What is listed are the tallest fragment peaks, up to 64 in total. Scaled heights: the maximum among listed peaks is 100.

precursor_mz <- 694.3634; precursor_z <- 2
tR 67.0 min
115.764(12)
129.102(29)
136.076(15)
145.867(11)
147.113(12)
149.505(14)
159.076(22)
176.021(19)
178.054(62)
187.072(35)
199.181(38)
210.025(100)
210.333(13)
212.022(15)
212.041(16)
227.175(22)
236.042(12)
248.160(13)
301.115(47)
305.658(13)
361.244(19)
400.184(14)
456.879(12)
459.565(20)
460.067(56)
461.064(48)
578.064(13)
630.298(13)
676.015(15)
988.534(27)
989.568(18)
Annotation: 147.11 y1 +K | 248.16 y2 +T | 361.24 y3 +L | 988.53 y9 | 187.07 b2 +DA | 301.12 b3 +N | 400.18 b4 +V | 129.10 y1-H2O | 159.08 a2
ID: DANVNSGQQLLTK, confident, 99%
PTMs: none
Theoretical neutral mass: 1386.7103 Da
Bonds covered: 6 of 12
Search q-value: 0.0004
Precursor neutral mass: 1386.712 Da

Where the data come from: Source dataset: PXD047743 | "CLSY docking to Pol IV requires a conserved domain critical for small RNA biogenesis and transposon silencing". Species: Arabidopsis thaliana. The sample: material: flowers, immunoprecipitated. Enzymatic digestion was performed using trypsin. MS used: Q Exactive.